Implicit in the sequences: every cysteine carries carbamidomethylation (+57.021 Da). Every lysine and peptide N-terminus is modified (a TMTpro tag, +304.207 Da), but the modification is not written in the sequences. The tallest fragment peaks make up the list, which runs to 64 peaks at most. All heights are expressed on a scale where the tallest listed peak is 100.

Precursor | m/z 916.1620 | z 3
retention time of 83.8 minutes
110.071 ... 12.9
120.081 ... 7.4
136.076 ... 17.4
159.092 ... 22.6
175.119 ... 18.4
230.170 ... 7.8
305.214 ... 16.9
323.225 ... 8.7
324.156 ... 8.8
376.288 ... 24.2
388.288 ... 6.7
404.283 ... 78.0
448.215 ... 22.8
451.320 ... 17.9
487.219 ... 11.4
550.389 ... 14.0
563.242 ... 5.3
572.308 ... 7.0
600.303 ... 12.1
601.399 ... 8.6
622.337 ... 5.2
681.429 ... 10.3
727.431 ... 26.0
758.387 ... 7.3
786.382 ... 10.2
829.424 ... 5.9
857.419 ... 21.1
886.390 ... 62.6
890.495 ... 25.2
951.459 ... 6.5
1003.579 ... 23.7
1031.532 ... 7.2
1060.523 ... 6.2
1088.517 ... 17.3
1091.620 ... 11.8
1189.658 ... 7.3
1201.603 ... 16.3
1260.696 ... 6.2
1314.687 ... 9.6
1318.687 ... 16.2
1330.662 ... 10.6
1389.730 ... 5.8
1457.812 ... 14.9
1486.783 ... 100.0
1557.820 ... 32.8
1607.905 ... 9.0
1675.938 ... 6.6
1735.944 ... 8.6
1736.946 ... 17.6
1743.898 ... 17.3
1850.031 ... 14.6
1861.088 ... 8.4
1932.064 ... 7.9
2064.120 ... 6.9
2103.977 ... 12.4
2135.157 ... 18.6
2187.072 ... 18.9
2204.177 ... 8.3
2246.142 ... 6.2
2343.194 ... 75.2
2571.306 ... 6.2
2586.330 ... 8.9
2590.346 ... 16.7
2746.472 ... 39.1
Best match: VPPEYLWAPAKPPEDASDR [very high]
Modifications: only the fixed ones; Molecular formula: C114[13C]14H194N26[15N]4O36; Precursor error: +0.7 ppm; Bond coverage: 13 of 18; Observed mass: 2745.464 Da; Residues whose order the peaks leave open: P3-E4, P12-E14, A16-D18
Peak labels: 175.119 y1, 448.215 y4, 563.242 y5, 886.390 y8, 1318.687 y9, 1389.730 y10, 1486.783 y11, 1557.820 y12, 1743.898 y13, 2246.142 y17, 2343.194 y18, 404.283 b1, 727.431 b4, 890.495 b5, 1003.579 b6, 1189.658 b7, 1260.696 b8, 1861.088 b11, 376.288 a1, 2746.472 precursor, 324.156 internal-PPE, 487.219 internal-PPEY, 600.303 internal-PPEYL, 601.399 internal-PAK, 786.382 internal-PPEYLW, 136.076 Imm-Y, 159.092 Imm-W, 305.214 cleaved tag

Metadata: Species: Rattus norvegicus. The sample: material: hippocampus; time: young adult (8 weeks old at start); tmt mix: ethanol gavage and water gavage rats; fraction: 6. For digestion, trypsin was used. The mass spectrometer was Q Exactive HF.